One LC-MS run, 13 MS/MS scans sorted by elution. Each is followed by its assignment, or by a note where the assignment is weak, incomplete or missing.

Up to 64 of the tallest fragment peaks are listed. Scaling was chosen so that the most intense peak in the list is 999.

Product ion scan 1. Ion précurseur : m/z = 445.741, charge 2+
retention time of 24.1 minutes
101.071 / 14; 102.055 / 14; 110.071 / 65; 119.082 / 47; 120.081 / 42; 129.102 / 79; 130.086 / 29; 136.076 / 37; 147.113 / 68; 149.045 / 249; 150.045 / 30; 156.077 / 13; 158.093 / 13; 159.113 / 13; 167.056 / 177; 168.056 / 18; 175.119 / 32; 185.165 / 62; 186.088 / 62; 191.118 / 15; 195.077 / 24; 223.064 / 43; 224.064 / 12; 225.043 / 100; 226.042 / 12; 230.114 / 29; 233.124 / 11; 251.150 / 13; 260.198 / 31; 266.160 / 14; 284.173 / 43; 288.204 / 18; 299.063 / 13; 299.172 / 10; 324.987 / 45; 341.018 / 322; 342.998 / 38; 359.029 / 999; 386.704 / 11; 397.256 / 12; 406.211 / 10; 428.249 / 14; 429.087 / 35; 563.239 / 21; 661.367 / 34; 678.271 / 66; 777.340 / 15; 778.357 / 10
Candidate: TQTYLHK - 0.70; else other - 0.30
Assigned peaks: 147.113 y1, 284.173 y2, 397.256 y3, 661.367 y5, 230.114 b2, 129.102 y1-H2O, 130.086 y1-NH3, 266.160 y2-H2O, 386.704 y6-NH3++, 101.071 Imm-Q, 110.071 Imm-H, 136.076 Imm-Y

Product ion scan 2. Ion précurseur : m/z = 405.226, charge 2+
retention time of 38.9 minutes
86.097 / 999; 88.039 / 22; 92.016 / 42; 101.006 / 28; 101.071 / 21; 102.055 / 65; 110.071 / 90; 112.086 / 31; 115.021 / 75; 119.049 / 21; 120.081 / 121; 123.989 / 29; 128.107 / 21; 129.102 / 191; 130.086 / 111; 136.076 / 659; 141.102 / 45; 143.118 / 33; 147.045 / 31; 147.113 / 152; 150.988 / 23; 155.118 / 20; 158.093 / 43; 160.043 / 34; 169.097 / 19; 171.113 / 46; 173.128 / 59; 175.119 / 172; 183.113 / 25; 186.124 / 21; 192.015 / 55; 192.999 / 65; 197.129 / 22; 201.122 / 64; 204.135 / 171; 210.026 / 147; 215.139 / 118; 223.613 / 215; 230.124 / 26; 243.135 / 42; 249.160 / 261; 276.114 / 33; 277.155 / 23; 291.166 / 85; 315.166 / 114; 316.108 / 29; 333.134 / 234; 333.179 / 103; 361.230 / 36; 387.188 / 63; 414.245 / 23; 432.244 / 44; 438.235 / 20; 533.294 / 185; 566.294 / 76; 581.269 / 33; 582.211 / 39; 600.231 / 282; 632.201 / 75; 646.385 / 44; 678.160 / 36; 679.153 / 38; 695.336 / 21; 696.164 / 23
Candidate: YITVEGK - 0.95
Assigned peaks: 147.113 y1, 204.135 y2, 333.179 y3, 432.244 y4, 533.294 y5, 277.155 b2, 129.102 y1-H2O, 130.086 y1-NH3, 186.124 y2-H2O, 315.166 y3-H2O, 249.160 a2, 173.128 internal TV-CO, 183.113 internal TV-H2O, 197.129 internal IT-H2O, 201.122 internal TV, 215.139 internal IT, 387.188 internal TVEG, 86.097 Imm-L/I, 102.055 Imm-E, 136.076 Imm-Y

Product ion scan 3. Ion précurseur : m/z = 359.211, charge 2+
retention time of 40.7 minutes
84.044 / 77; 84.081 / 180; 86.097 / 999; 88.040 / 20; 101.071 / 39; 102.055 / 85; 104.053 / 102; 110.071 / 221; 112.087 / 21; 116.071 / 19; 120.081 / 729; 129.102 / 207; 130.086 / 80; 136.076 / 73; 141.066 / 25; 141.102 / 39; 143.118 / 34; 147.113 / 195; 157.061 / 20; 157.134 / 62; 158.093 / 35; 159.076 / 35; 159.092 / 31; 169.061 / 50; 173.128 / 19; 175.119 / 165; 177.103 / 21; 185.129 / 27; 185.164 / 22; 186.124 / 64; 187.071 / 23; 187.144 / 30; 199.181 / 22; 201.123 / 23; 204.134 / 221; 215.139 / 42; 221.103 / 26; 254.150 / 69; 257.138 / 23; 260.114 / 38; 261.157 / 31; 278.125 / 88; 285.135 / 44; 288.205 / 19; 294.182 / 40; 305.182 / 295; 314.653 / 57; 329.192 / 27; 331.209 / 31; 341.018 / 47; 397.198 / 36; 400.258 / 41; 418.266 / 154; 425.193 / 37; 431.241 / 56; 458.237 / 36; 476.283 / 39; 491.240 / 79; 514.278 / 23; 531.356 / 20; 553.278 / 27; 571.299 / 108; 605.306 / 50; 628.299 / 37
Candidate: EGILTGK - 0.80; else other - 0.20
Assigned peaks: 147.113 y1, 204.134 y2, 305.182 y3, 418.266 y4, 531.356 y5, 187.071 b2, 129.102 y1-H2O, 130.086 y1-NH3, 186.124 y2-H2O, 400.258 y4-H2O, 201.123 y4-NH3++, 169.061 b2-H2O, 102.055 a1, 159.076 a2, 187.144 internal LT-CO, 215.139 internal LT, 84.044 Imm-E-H2O, 84.081 Imm-K-NH3, 86.097 Imm-L/I

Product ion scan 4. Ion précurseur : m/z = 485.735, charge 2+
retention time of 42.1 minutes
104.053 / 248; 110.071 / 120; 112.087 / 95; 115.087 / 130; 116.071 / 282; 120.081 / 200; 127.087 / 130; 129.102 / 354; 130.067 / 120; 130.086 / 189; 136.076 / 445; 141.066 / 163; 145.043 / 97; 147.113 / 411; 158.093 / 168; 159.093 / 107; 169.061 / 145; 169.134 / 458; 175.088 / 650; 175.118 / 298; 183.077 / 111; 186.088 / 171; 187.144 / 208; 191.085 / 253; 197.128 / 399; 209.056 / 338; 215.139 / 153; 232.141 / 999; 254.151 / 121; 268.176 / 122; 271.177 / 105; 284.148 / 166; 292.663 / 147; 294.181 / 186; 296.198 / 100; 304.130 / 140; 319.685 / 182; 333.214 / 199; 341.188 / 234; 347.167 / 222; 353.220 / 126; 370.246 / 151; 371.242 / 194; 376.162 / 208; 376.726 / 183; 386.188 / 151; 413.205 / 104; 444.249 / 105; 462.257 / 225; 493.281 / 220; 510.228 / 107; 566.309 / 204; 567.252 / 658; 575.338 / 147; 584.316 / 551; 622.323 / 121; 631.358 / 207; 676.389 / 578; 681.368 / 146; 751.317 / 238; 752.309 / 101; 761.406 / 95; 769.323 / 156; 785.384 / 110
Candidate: ANYEAQFK - 0.85; else other - 0.15
Assigned peaks: 147.113 y1, 294.181 y2, 493.281 y4, 622.323 y5, 785.384 y6, 186.088 b2, 129.102 y1-H2O, 130.086 y1-NH3, 169.061 b2-NH3, 158.093 a2, 120.081 Imm-F, 136.076 Imm-Y
Probably co-isolated: KRPSDPVTIESVK, 3+, precursor 485.94. Ions: 333.214 y3, 462.257 y4, 575.338 y5, 584.316 b5, 676.389 y6, 681.368 b6

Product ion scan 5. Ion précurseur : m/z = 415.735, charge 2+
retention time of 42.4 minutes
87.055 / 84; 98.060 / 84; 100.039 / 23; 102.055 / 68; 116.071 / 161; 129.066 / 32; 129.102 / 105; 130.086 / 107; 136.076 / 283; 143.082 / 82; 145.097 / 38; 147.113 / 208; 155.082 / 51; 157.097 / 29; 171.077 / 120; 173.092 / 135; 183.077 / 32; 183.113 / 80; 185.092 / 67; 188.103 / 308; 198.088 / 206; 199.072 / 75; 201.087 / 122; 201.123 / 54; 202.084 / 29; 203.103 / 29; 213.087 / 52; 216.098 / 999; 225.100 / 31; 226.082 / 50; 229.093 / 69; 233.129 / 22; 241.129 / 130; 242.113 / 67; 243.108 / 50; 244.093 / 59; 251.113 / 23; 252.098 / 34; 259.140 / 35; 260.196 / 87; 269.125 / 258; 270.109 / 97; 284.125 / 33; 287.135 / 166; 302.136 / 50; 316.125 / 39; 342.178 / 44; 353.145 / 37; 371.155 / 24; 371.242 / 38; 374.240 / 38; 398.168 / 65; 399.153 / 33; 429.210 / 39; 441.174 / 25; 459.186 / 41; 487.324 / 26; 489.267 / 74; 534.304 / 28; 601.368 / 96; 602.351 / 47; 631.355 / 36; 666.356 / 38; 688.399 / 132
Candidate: EVLDAGVK - 0.50; else DIDINLK - 0.30; else other - 0.20
Assigned peaks under the best match: 147.113 y1, 374.240 y4, 489.267 y5, 602.351 y6, 129.102 y1-H2O, 130.086 y1-NH3, 666.356 b7-H2O, 102.055 a1, 201.123 a2

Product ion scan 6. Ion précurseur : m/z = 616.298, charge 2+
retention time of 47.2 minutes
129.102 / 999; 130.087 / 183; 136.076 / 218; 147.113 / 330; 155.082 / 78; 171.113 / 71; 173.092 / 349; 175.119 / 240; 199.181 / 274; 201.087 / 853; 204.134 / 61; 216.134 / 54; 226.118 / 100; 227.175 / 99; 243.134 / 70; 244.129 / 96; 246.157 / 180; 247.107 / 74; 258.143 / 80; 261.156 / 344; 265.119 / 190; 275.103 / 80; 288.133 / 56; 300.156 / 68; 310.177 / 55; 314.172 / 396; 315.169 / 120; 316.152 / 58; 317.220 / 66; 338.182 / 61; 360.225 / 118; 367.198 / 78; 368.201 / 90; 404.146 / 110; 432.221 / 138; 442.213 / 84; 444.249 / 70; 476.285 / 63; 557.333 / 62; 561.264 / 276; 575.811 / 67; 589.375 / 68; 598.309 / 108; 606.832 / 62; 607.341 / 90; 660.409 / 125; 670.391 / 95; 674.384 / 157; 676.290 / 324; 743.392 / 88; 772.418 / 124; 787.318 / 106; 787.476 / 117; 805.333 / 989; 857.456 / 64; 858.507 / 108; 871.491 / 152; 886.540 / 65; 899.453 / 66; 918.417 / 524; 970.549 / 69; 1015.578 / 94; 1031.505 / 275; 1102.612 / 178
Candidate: AELIEDEGEAR - 0.90
Assigned peaks: 175.119 y1, 246.157 y2, 432.221 y4, 561.264 y5, 676.290 y6, 805.333 y7, 918.417 y8, 1031.505 y9, 201.087 b2, 314.172 b3, 787.318 y7-H2O, 173.092 a2, 199.181 internal LI-CO, 227.175 internal LI, 243.134 internal EL
Probably co-isolated: KSEVITNVVNK, 2+, precursor 615.86. Ions: 147.113 y1, 216.134 b2, 261.156 y2, 360.225 y3, 444.249 b4, 557.333 b5, 674.384 y6, 772.418 b7, 871.491 b8, 886.540 y8, 1015.578 y9, 1102.612 y10

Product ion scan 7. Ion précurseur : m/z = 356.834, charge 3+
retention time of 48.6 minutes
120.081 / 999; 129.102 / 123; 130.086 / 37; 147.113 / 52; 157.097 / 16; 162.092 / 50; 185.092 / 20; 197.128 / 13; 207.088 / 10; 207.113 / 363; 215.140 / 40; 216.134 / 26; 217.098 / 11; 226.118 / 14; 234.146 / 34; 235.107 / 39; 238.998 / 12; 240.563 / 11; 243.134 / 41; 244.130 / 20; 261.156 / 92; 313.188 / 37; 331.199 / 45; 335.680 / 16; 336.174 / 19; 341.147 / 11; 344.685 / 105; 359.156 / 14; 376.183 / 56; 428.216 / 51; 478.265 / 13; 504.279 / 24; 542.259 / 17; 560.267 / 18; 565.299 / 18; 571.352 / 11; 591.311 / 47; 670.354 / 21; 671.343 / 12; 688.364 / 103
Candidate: KDDSM(ox)EISK - 0.75; else other - 0.25
Assigned peaks: 147.113 y1, 234.146 y2, 244.130 b2, 359.156 b3, 129.102 y1-H2O, 130.086 y1-NH3, 226.118 b2-H2O, 341.147 b3-H2O, 216.134 a2
Probably co-isolated: FSFPSKDNK, 3+, precursor 357.18. Ions: 235.107 b2, 261.156 y2, 376.183 y3, 504.279 y4, 591.311 y5, 688.364 y6

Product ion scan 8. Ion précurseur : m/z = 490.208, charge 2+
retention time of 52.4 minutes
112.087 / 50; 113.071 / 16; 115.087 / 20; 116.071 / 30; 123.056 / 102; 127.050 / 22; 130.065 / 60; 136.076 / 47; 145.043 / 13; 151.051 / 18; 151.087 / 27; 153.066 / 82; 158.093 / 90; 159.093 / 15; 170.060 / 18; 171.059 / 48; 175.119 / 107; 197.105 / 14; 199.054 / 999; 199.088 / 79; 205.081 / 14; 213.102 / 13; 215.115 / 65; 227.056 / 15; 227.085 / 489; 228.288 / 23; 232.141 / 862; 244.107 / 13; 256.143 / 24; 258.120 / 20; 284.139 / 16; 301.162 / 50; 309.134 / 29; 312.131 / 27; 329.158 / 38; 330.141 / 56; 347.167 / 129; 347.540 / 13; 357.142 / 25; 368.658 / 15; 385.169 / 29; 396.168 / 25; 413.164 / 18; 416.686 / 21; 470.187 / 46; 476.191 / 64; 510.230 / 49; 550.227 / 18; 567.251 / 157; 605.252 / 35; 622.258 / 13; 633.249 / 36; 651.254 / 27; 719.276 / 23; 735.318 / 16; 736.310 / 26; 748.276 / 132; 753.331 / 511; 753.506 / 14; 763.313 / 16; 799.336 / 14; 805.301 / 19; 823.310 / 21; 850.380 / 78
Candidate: no reliable match

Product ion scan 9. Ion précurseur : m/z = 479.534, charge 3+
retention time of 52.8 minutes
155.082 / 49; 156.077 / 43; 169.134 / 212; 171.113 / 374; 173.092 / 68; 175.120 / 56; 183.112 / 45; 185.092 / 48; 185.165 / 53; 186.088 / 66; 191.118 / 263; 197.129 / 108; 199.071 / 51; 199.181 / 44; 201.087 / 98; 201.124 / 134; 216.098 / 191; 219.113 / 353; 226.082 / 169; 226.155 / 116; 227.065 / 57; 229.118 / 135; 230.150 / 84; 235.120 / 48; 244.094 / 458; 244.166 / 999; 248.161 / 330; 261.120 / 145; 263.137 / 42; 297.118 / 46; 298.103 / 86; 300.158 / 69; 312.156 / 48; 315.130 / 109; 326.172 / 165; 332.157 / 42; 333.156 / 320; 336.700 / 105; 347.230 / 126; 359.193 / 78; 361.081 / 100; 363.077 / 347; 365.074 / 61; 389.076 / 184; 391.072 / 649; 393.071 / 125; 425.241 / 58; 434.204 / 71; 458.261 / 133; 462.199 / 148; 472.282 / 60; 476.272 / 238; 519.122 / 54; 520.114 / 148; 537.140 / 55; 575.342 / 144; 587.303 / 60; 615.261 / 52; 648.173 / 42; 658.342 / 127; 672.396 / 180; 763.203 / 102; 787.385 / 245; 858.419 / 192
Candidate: none found

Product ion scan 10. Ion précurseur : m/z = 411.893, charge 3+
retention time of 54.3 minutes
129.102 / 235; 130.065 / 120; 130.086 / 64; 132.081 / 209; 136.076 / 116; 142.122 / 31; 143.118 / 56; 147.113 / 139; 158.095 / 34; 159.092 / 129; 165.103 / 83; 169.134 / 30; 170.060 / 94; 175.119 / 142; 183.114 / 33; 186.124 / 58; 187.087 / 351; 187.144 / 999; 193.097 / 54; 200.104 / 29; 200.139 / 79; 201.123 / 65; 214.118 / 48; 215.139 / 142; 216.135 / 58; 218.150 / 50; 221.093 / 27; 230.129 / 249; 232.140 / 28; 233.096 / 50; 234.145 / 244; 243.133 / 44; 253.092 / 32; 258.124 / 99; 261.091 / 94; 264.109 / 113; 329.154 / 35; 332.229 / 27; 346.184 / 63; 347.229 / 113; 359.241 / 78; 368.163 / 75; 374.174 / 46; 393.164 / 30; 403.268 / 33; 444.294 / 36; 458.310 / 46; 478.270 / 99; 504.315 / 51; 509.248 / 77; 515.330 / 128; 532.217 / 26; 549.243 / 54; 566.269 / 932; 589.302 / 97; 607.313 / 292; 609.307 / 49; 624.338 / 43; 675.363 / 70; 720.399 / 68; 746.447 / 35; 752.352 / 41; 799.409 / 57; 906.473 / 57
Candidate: no confident match

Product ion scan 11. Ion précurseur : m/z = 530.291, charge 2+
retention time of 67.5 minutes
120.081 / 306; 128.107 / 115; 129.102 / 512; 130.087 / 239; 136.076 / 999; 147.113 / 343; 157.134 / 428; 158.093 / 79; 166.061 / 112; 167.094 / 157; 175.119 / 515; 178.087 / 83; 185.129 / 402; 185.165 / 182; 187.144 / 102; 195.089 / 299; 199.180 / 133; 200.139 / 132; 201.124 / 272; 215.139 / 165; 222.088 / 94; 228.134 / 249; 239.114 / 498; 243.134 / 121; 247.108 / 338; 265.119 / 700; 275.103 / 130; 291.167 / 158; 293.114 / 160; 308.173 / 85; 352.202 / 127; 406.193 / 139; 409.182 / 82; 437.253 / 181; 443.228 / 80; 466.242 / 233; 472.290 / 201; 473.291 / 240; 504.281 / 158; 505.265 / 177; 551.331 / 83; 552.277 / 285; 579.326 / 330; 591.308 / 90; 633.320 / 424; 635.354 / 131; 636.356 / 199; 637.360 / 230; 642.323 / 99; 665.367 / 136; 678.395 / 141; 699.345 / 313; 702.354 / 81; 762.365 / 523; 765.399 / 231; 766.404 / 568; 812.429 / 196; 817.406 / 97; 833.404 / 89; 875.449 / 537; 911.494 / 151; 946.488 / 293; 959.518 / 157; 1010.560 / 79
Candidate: LALEESLER - 0.90
Assigned peaks: 175.119 y1, 504.281 y4, 633.320 y5, 762.365 y6, 875.449 y7, 946.488 y8, 185.129 b2, 158.093 y1-NH3, 157.134 a2

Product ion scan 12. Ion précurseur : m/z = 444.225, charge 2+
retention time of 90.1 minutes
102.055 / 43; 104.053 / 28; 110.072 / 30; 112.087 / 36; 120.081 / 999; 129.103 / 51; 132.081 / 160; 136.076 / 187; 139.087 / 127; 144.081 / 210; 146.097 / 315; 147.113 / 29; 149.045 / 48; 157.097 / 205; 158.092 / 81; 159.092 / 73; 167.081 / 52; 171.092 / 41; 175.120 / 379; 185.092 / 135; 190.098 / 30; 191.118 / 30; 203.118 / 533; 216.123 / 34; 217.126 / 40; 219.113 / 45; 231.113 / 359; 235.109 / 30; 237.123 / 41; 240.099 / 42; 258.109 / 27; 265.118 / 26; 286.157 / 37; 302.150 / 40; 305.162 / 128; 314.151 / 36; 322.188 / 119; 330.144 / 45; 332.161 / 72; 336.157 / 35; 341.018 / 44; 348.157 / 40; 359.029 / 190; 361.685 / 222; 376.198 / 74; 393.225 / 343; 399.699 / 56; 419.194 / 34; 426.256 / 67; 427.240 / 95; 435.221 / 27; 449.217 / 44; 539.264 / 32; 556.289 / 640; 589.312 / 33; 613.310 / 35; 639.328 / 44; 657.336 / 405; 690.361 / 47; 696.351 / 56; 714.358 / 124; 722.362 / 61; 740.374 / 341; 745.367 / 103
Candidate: M(ox)ALSFFR - 0.40; else other - 0.60
Assigned peaks: 175.120 y1, 322.188 y2, 556.289 y4, 332.161 b3, 419.194 b4, 158.092 y1-NH3, 305.162 y2-NH3, 539.264 y4-NH3, 314.151 b3-H2O, 435.221 p-H2O++, 104.053 Imm-M, 112.087 Imm-R-NH3, 120.081 Imm-F

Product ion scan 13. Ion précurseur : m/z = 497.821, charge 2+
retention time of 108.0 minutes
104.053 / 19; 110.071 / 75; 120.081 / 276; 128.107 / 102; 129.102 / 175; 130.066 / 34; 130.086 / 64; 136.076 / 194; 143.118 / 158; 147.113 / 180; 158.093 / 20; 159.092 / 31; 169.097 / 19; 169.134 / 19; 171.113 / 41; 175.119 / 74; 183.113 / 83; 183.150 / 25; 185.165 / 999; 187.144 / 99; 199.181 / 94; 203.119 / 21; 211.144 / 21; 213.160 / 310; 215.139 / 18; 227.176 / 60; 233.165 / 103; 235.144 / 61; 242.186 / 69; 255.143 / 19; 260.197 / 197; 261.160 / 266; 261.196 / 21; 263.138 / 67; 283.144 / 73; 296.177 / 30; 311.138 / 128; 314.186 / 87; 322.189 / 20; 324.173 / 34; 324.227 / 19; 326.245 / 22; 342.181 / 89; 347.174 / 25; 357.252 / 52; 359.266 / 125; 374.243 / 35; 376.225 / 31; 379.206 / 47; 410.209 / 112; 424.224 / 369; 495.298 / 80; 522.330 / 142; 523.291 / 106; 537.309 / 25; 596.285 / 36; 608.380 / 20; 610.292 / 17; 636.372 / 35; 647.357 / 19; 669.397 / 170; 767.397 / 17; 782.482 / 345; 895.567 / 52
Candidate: VILFYVLK - 0.99
Assigned peaks: 147.113 y1, 260.197 y2, 359.266 y3, 522.330 y4, 669.397 y5, 782.482 y6, 895.567 y7, 213.160 b2, 326.245 b3, 636.372 b5, 129.102 y1-H2O, 130.086 y1-NH3, 242.186 y2-H2O, 185.165 a2, 608.380 a5, 199.181 internal IL-CO, 227.176 internal IL, 233.165 internal LF-CO, 235.144 internal YV-CO, 261.160 internal LF, 263.138 internal YV, 283.144 internal FY-CO, 311.138 internal FY, 374.243 internal ILF, 376.225 internal YVL, 410.209 internal FYV, 424.224 internal LFY, 523.291 internal LFYV, 537.309 internal ILFY, 120.081 Imm-F, 136.076 Imm-Y

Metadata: Organism: Bombyx mori. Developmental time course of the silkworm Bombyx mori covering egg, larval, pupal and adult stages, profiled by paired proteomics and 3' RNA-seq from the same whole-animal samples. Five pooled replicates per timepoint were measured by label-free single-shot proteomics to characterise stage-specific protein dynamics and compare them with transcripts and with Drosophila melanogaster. Sample details: material: whole animal; time: egg, freshly laid (white); stage: egg. Digestion of the proteins employed trypsin. Instrument and fragmentation method: Orbitrap Exploris 480, HCD.